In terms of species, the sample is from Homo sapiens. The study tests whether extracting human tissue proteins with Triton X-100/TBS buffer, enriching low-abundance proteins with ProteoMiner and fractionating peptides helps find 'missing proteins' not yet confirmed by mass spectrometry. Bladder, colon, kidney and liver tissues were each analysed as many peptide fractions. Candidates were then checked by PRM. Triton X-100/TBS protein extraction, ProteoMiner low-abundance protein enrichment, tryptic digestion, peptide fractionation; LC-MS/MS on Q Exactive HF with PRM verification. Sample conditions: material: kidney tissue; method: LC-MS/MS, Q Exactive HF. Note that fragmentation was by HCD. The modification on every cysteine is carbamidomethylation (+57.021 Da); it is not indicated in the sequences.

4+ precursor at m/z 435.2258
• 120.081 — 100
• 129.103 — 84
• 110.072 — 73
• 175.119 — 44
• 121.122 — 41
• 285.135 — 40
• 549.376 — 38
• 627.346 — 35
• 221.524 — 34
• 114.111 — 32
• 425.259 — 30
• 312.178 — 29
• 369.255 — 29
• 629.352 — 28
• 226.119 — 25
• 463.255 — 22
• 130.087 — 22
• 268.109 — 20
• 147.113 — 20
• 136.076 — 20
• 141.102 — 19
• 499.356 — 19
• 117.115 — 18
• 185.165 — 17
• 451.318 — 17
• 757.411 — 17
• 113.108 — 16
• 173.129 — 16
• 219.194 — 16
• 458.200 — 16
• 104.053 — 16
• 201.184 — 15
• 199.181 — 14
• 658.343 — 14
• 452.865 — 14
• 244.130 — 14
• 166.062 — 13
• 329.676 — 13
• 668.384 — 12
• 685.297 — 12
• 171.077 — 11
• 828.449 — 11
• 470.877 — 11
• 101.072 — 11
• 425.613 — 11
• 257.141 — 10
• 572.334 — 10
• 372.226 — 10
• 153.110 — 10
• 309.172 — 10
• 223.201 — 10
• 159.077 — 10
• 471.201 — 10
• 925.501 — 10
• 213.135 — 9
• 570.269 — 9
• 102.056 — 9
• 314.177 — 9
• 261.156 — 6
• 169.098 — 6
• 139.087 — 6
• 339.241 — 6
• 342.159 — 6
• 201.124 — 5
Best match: FHGEVDKPAQGFLHR
ID confidence: almost certain, 99%
Modifications: none | Chemical formula: C79H116N24O21 | Calculated mass: 1736.8747 Da | Mass error: -0.3 ppm | Intensity explained: 39% | Precursor neutral mass: 1736.874 Da | Order not shown by the fragments: F1-H2
Fragment ions: 175.119 = y1, 312.178 = y2, 425.259 = y3, 213.135 = y3²⁺, 572.334 = y4, 629.352 = y5, 757.411 = y6, 828.449 = y7, 925.501 = y8, 463.255 = y8²⁺, 309.172 = y8³⁺, 285.135 = b2, 342.159 = b3, 471.201 = b4, 570.269 = b5, 685.297 = b6, 257.141 = a2, 101.072 = immonium Q, 102.056 = immonium E, 110.072 = immonium H, 120.081 = immonium F